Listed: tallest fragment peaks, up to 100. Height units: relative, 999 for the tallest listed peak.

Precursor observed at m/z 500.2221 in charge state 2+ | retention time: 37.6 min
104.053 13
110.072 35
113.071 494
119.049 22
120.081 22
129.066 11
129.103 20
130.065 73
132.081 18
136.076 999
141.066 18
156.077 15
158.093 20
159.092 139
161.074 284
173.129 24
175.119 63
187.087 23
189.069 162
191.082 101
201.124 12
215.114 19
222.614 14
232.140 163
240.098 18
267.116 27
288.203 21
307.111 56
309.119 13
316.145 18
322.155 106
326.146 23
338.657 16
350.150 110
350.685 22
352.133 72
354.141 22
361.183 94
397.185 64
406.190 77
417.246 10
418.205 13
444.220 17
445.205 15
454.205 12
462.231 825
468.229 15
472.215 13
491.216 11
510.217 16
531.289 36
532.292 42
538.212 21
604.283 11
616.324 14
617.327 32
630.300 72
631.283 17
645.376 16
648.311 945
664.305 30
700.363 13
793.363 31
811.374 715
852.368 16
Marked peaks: 104.053 imm M, 136.076 imm Y, 158.093 y1-NH3, 159.092 imm W, 161.074 a2, 175.119 y1, 189.069 b2, 215.114 y2-NH3, 222.614 y4-H2O++, 232.140 y2, 316.145 y5-NH3++, 322.155 internal-YW-CO, 350.150 internal-YW, 352.133 b3, 361.183 y3, 397.185 y6-H2O++, 406.190 y6++, 444.220 y4-H2O, 445.205 y4-NH3, 462.231 y4, 491.216 parent-H2O++, 510.217 a4, 538.212 b4, 630.300 y5-H2O, 631.283 y5-NH3, 648.311 y5, 793.363 y6-H2O, 811.374 y6
Candidates, best first:
#1 GMYWTEGR [very high]
Precursor error: +1.6 ppm
Explained intensity: 79%
Cleavages seen: 6 of 7
Stretches of unproven order: G1-M2

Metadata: Sampled organism(s): Homo sapiens. The sample: strain: U2OS; material: cells; method: Q Exactive HF; fraction: F1. Digestion of the proteins employed trypsin. The technique used to fragment the peptides was HCD.